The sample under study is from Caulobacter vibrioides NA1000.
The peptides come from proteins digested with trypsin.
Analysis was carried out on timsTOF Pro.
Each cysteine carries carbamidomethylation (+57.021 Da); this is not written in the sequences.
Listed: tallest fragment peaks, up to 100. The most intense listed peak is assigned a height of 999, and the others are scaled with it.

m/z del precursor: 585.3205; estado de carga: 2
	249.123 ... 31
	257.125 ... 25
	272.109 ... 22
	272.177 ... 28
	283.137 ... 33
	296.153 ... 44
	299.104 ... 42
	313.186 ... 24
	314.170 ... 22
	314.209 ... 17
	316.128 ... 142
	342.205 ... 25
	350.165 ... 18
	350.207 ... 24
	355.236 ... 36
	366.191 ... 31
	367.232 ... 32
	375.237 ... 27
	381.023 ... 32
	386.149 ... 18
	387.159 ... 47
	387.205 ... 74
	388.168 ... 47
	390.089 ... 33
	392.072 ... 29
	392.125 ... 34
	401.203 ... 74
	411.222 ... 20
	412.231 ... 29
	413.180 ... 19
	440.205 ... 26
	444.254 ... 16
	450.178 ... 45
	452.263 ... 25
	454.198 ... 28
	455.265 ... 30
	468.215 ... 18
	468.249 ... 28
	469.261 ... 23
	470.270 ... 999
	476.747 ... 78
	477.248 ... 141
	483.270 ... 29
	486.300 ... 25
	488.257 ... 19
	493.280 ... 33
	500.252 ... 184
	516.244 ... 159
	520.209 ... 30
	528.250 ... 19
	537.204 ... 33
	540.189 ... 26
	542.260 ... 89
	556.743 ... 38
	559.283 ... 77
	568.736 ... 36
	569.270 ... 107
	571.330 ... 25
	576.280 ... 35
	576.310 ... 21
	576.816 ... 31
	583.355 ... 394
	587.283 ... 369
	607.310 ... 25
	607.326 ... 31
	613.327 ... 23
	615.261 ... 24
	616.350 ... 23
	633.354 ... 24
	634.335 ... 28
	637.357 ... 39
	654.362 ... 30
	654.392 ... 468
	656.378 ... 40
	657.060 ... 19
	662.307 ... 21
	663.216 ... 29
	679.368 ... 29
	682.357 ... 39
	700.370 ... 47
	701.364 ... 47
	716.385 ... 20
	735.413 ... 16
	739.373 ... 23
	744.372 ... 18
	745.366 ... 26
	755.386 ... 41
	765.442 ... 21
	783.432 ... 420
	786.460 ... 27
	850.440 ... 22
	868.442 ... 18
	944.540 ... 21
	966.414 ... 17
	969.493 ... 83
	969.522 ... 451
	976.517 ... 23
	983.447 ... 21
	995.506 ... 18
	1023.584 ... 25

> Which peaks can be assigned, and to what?
- 470.270: y4+
- 583.355: y5+
- 654.392: y6+
- 783.432: y7+
- 969.522: y8+
- 387.205: b3+
- 516.244: b4+
- 587.283: b5+
- 700.370: b6+
- 995.506: b9+
- 452.263: y4-H2O+
- 637.357: y6-NH3+
- 476.747: y8-NH3++
- 569.270: b5-H2O+
- 682.357: b6-H2O+
- 559.283: a5+
- 576.310: p-H2O++
- 314.170: internal-EAL
- 316.128: internal-WE
- 411.222: internal-EALP
- 500.252: internal-LWEA

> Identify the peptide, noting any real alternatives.
SLWEALPPTR [confident, 99%]

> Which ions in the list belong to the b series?
b3, b4, b5, b6 and b9.

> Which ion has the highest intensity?
That peak, m/z 470.270, is y4+: the last 4 residues (PPTR), charge 1+.

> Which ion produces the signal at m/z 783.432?
The annotation at m/z 783.432 is y7+, which stands for the last 7 residues (EALPPTR), charge 1+.